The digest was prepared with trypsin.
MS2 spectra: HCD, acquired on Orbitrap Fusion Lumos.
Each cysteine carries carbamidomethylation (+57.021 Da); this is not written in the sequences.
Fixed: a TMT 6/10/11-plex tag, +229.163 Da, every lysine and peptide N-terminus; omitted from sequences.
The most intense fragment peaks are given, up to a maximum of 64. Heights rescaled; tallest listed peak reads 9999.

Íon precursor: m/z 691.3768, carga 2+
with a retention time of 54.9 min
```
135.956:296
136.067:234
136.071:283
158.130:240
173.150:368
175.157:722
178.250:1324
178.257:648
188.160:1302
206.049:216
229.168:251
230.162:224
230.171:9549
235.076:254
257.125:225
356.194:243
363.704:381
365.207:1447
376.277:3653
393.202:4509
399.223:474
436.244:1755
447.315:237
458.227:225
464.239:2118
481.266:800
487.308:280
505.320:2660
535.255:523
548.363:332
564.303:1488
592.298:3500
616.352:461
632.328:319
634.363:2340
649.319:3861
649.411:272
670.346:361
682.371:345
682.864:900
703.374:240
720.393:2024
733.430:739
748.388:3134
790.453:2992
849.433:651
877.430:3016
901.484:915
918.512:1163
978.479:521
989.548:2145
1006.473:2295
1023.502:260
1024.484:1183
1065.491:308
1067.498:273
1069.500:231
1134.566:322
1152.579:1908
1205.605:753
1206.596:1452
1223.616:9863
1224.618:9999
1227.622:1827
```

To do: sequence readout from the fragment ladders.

Charge 2+ and m/z 691.3768 put the neutral mass of the precursor at 1380.739 Da.

y ladder, starting at 19.018 for water plus a proton, read from the C-terminus:
y1 376.277: +357.259 = K(+229.16)
y2 505.320: +129.043 = E
y3 634.363: +129.043 = E
y4 733.430: +99.067 = V
y5 790.453: +57.023 = G
y6 918.512: +128.059 = Q
y7 989.548: +71.036 = A
The gap from the last y ion to the whole peptide (MH+) is 392.20, which corresponds to M(+31.99) with the terminal +229.16

b ladder as read from the N-terminus, with a proton (1.007) as the base:
b1 393.202: +392.195 = M(+31.99) with the terminal +229.16
b2 464.239: +71.037 = A
b3 592.298: +128.059 = Q
b4 649.319: +57.021 = G
b5 748.388: +99.069 = V
b6 877.430: +129.042 = E
b7 1006.473: +129.043 = E
What is left from the last b ion to MH+ less water: 357.26 = K(+229.16)

Spectrum assigned to M[Dioxidation]AQGVEEK (calc. 1380.732 Da).

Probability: 0.90
Peak assignments:
- 376.277: y1
- 505.320: y2
- 634.363: y3
- 733.430: y4
- 790.453: y5
- 918.512: y6
- 989.548: y7
- 393.202: b1
- 464.239: b2
- 592.298: b3
- 649.319: b4
- 748.388: b5
- 877.430: b6
- 1006.473: b7
- 487.308: y2-H2O
- 616.352: y3-H2O
- 901.484: y6-NH3
- 365.207: a1
- 436.244: a2
- 564.303: a3
- 720.393: a5
- 849.433: a6
- 978.479: a7
- 682.371: precursor-H2O²⁺
- 682.864: precursor-NH3²⁺
- 257.125: internal AQG
- 356.194: internal AQGV
- 230.171: tag ion